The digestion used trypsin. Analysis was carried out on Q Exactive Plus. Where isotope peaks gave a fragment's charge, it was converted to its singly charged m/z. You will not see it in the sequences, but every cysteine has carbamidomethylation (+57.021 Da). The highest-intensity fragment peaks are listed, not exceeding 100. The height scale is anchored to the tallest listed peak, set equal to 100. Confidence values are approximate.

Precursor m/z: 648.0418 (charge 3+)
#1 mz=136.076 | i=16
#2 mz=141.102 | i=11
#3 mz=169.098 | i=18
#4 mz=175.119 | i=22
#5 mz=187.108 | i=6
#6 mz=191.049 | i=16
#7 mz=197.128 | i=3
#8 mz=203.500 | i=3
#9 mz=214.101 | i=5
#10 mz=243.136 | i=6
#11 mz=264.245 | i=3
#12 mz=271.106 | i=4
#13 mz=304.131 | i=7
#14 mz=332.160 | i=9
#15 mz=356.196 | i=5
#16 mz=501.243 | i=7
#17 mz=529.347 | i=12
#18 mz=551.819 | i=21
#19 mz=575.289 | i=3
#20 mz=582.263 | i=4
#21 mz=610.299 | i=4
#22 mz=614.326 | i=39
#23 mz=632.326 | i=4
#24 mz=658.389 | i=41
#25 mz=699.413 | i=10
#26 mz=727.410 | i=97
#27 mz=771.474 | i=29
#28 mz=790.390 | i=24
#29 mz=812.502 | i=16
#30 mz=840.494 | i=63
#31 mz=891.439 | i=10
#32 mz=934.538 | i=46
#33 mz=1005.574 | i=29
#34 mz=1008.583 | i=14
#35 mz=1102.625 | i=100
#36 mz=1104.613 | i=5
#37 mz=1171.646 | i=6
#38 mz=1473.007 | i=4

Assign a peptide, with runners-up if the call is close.
SRQELILPAYLEQLLR (prob. 99%)

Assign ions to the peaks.
Imm-Y (136.076); internal-PA-CO (141.102); internal-PA (169.098); y1 (175.119); internal-EL (243.136); internal-PAY (332.160); b4 (501.243); y4 (529.347); y9 2+ (551.819); b5 (614.326); y5 (658.389); a6 (699.413); b6 (727.410); y6 (771.474); a7 (812.502); b7 (840.494); y7 (934.538); y8 (1005.574); b9 (1008.583); y9 (1102.625); b10 (1171.646)

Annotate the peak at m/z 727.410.
The peak at m/z 727.410 is b6: the first 6 residues (SRQELI), charge 1+.